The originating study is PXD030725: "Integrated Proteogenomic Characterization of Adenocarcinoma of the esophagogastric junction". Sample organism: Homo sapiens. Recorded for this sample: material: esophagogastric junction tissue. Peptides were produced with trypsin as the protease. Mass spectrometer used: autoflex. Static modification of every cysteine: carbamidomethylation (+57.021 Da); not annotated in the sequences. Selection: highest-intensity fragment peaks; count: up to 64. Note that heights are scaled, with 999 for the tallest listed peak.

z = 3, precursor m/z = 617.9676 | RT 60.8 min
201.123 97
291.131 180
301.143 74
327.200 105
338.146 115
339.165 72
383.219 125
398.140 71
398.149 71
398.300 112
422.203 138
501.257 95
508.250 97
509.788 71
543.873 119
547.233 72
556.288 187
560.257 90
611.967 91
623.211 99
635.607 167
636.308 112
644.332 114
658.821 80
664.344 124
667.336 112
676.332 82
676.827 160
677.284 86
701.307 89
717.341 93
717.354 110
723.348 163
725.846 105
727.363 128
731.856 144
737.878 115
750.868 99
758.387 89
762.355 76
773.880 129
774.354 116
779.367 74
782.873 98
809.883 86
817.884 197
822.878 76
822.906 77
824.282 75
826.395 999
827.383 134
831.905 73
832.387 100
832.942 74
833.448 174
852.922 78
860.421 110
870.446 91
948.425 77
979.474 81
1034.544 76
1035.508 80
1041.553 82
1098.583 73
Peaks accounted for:
826.395 → y15^2
817.884 → y15-17^2
291.131 → y3
773.880 → y14-18^2
774.354 → y14-17^2
338.146 → internal-AHE
860.421 → b16^2
327.200 → internal-NVI
725.846 → y13^2
782.873 → y14^2
201.123 → b2
501.257 → b5
717.341 → y13-17^2
611.967 → precursor-18^3
701.307 → y6
676.332 → y12^2
822.906 → b15-18^2
831.905 → b15^2
Top candidate: SLSNVIAHEISHSWTGN
How sure: 99%
Competing matches: none
Chemical formula: C80H122N24O27 | Precursor error: -5.5 ppm | Intensity explained: 38% | Bonds covered: 8 of 16 | Source protein: Leukotriene A-4 hydrolase (LTA4H, P09960) | Precursor neutral mass: 1850.881 Da